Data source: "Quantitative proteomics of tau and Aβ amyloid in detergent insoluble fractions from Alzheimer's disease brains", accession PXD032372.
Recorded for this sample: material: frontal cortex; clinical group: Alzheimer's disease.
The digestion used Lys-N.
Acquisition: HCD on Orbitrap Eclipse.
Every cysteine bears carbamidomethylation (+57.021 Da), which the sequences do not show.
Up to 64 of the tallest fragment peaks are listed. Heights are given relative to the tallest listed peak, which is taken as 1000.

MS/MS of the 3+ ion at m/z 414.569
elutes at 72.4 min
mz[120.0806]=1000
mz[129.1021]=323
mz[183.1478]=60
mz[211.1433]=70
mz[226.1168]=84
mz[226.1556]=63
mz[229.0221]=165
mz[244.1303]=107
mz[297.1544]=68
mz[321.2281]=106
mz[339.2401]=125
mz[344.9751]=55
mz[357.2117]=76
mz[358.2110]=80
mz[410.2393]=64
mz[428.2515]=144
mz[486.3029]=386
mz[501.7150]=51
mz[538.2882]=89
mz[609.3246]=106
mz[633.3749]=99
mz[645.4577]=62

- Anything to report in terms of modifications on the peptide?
  Nope.

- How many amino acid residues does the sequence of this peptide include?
  Residues: 10.

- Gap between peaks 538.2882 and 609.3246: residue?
  Observed difference: 71.0364. Matching residue: alanine (A). Residue mass: 71.0371.

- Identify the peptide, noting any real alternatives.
  1) KPLFFADKLY (prob. 99%)

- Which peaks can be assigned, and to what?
  y4: 538.29
y5: 609.32
b2: 226.16
b3: 339.24
b4: 486.30
b5: 633.37
b3-18: 321.23
internal PL-28: 183.15
internal PL: 211.14
internal DK: 244.13
internal DKL: 357.21
internal PLF: 358.21
internal ADKL: 428.25
immonium F: 120.08